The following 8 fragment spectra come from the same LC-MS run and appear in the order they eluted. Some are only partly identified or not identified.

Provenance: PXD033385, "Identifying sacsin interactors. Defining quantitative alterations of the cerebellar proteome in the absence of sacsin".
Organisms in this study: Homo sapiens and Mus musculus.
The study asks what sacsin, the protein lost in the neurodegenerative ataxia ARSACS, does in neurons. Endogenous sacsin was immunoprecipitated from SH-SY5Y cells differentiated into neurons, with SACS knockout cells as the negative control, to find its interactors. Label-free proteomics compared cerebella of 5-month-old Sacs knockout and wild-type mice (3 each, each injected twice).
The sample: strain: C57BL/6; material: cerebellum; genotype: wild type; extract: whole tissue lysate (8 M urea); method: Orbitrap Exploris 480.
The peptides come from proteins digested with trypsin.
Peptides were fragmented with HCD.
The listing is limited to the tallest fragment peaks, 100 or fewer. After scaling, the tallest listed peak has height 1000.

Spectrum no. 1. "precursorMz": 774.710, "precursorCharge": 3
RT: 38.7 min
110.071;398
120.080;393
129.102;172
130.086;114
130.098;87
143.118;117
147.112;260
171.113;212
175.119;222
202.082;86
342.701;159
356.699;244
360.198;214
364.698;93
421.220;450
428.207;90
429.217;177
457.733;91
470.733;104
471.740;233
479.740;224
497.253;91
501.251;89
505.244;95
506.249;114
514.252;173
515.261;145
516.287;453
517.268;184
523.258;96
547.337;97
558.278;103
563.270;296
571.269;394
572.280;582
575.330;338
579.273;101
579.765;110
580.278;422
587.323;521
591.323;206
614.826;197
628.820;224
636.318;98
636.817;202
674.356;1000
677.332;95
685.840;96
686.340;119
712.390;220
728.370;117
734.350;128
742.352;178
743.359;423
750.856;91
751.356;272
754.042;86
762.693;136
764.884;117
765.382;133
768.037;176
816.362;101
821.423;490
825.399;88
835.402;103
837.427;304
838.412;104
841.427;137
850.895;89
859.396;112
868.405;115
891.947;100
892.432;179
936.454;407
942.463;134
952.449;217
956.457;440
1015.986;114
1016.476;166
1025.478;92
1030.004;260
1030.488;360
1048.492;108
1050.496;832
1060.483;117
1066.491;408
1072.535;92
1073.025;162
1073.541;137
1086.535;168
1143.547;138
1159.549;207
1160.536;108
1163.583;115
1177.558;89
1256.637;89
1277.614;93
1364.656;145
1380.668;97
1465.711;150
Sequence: none found

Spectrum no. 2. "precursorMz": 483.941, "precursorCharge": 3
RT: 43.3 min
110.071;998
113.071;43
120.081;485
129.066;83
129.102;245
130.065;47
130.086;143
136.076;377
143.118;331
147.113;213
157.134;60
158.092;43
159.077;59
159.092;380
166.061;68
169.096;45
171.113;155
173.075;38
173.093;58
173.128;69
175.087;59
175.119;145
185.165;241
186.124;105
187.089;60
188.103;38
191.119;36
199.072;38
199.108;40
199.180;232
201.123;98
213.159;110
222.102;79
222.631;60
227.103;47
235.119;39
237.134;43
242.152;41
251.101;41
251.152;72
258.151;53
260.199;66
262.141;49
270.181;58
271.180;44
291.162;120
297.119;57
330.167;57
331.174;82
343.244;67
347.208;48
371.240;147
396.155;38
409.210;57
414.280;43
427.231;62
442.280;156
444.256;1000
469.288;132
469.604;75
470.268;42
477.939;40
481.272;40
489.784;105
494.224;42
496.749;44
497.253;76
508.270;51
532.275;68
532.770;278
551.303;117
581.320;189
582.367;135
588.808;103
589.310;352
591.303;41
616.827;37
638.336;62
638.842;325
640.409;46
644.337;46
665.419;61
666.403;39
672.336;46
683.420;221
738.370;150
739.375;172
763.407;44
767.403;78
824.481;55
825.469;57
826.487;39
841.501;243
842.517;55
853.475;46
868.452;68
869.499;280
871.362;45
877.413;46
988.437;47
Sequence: [+43.0058]-RVGIITWHPTAR, probability 50% or none of these, probability 50%
Fragment ions: y_1 at 175.119, y_3 at 347.208, y_4 at 444.256, y_4++ at 222.631, y_5 at 581.320, y_5++ at 291.162, y_6 at 767.403, y_7 at 868.452, b_4 at 469.288, b_5 at 582.367, b_6 at 683.420, b_7 at 869.499, y_1-NH3 at 158.092, y_4-NH3 at 427.231, b_6-H2O at 665.419, b_6-NH3 at 666.403, a_7 at 841.501, parent-H2O+++ at 477.939, VGI internal at 270.181, Imm-H at 110.071, Imm-W at 159.092

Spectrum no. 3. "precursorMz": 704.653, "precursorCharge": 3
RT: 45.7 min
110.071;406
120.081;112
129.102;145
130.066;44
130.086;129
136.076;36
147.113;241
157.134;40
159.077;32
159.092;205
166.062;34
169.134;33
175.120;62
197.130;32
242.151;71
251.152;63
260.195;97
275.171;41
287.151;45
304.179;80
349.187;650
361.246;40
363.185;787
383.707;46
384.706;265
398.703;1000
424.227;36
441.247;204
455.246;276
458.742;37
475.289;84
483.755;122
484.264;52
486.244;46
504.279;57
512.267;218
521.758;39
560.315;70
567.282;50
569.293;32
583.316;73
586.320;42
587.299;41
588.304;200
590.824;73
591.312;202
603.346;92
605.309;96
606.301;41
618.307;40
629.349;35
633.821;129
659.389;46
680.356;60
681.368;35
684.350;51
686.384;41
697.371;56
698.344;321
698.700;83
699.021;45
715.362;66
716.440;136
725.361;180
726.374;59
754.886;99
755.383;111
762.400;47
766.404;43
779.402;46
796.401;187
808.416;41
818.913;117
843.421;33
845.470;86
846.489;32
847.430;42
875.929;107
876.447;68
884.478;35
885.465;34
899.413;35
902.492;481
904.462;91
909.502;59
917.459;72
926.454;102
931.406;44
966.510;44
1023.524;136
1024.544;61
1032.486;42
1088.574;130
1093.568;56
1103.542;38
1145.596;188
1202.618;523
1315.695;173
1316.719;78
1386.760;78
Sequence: no peptide assigned

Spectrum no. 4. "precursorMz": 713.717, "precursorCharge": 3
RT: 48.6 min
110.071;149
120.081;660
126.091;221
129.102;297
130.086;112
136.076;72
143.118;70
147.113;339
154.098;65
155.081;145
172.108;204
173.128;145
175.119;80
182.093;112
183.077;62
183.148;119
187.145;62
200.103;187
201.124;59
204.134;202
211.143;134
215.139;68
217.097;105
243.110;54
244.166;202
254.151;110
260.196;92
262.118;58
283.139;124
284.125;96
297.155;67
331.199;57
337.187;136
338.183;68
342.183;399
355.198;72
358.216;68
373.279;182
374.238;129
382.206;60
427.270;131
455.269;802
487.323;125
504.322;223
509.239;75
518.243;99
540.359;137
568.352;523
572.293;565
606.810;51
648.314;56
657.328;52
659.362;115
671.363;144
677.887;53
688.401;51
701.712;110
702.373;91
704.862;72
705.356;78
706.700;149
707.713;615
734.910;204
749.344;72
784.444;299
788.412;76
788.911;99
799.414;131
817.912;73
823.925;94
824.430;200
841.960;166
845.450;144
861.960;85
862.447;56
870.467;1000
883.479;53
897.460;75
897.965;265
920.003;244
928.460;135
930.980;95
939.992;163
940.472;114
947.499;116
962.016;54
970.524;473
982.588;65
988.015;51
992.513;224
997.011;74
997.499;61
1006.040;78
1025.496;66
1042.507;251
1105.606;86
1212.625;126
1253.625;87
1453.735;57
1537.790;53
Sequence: QATVGDVNTDRPGLLDLK[+42.0106]GK, probability 85% or none of these, probability 15%
Fragment ions: y_1 at 147.113, y_2 at 204.134, y_3 at 374.238, y_4 at 487.323, y_4++ at 244.166, y_6++ at 358.216, y_9 at 982.588, y_12++ at 677.887, y_13++ at 734.910, y_14++ at 784.444, y_15++ at 841.960, y_16++ at 870.467, y_17++ at 920.003, y_18++ at 970.524, y_19++ at 1006.040, b_2 at 200.103, b_15 at 1537.790, b_19++ at 997.011, y_1-H2O at 129.102, y_1-NH3 at 130.086, y_16-NH3++ at 861.960, y_18-NH3++ at 962.016, b_2-H2O at 182.093, b_2-NH3 at 183.077, b_3-H2O at 283.139, b_3-NH3 at 284.125, b_4-H2O at 382.206, b_16-H2O++ at 817.912, b_19-H2O++ at 988.015, a_2 at 172.108, parent-H2O+++ at 707.713, Imm-K(ac)-NH3 at 126.091, Imm-K(ac) at 143.118

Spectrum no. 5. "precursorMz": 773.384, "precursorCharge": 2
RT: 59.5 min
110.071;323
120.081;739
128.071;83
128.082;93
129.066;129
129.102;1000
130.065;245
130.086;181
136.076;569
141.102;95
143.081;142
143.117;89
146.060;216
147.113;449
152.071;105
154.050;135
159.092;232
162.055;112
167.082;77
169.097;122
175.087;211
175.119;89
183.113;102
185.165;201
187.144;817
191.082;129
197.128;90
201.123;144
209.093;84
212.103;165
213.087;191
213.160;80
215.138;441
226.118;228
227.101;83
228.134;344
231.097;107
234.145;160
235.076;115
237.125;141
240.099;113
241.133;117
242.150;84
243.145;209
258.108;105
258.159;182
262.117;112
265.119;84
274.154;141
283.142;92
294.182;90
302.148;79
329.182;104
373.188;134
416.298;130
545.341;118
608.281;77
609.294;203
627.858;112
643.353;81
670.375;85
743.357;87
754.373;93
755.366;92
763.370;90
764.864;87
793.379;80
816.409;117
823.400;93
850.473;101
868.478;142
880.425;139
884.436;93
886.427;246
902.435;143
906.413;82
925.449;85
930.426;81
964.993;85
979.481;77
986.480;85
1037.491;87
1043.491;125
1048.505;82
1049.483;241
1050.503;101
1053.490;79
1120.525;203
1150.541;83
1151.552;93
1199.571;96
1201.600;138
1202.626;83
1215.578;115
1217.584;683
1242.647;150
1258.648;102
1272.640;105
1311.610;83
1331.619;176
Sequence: none found

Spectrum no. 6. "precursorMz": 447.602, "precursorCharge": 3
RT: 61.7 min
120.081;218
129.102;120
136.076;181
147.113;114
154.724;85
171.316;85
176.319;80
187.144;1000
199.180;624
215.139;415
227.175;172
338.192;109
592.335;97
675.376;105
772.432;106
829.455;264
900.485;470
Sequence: IITLAGPT[-18.0106]NAIFK, probability 85% or none of these, probability 15%
Fragment ions: y_1 at 147.113, y_5 at 592.335, y_6 at 675.376, y_6++ at 338.192, y_7 at 772.432, y_8 at 829.455, y_9 at 900.485, b_2 at 227.175, y_1-H2O at 129.102, a_2 at 199.180, IT-CO internal at 187.144, IT internal at 215.139, Imm-F at 120.081

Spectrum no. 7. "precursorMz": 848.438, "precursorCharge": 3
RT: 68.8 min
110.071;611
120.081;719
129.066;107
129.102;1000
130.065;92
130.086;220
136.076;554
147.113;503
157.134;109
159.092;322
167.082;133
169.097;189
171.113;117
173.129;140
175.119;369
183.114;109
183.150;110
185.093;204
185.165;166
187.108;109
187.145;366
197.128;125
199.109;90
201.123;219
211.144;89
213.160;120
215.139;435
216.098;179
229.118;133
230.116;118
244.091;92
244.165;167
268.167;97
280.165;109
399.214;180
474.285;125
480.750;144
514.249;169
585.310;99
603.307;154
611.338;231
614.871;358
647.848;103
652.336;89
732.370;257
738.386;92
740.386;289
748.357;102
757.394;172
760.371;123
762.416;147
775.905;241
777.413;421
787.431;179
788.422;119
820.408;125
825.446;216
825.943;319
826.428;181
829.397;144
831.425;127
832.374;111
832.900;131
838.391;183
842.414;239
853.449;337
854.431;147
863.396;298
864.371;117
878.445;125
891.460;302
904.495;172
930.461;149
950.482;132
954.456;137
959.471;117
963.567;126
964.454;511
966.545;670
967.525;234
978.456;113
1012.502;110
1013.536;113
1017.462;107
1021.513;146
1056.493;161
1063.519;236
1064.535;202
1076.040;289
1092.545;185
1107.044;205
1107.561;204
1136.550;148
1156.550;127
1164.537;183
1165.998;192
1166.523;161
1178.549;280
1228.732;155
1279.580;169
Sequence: IYRGYSLLPSITDVTMENNLSR with an M+1 precursor, probability 90%
Fragment ions: y_1 at 175.119, y_6 at 732.370, y_7 at 863.396, y_8 at 964.454, y_9 at 1063.519, y_10 at 1178.549, y_11 at 1279.580, b_6 at 740.386, b_7 at 853.449, b_8 at 966.545, y_5-H2O at 585.310, b_19-NH3++ at 1076.040, parent-NH3+++ at 842.414, PSITD internal at 514.249, Imm-Y at 136.076

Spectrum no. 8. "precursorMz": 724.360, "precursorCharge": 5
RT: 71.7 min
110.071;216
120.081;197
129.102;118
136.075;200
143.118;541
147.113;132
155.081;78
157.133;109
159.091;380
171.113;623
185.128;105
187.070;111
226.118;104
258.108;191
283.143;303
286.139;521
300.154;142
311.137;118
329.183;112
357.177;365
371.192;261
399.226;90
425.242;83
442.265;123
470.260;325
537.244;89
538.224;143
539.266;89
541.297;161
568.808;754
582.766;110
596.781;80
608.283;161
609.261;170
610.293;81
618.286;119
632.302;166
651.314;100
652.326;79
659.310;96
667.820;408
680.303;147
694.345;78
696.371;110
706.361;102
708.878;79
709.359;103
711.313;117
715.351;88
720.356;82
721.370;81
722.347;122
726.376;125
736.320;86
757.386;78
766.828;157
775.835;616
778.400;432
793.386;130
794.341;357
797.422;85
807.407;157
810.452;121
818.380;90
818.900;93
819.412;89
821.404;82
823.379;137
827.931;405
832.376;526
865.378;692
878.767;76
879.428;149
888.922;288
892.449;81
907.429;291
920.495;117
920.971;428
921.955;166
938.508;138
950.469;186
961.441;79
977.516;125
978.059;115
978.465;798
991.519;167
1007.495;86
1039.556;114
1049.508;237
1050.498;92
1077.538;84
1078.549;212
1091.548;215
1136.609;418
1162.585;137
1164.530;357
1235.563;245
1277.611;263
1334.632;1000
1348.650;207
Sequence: EQHQFHRDVEDEILWVTERLPMASSLEHGK with an M+1 precursor, probability 90%
Fragment ions: y_1 at 147.113, y_7 at 757.386, y_14++ at 778.400, y_15++ at 827.931, y_16++ at 920.971, y_17++ at 977.516, b_2 at 258.108, b_11++ at 711.313, b_12++ at 775.835, b_13++ at 832.376, b_14++ at 888.922, y_1-H2O at 129.102, y_15-NH3++ at 819.412, b_12-H2O++ at 766.828, b_13-H2O++ at 823.379, Imm-H at 110.071, Imm-F at 120.081, Imm-W at 159.091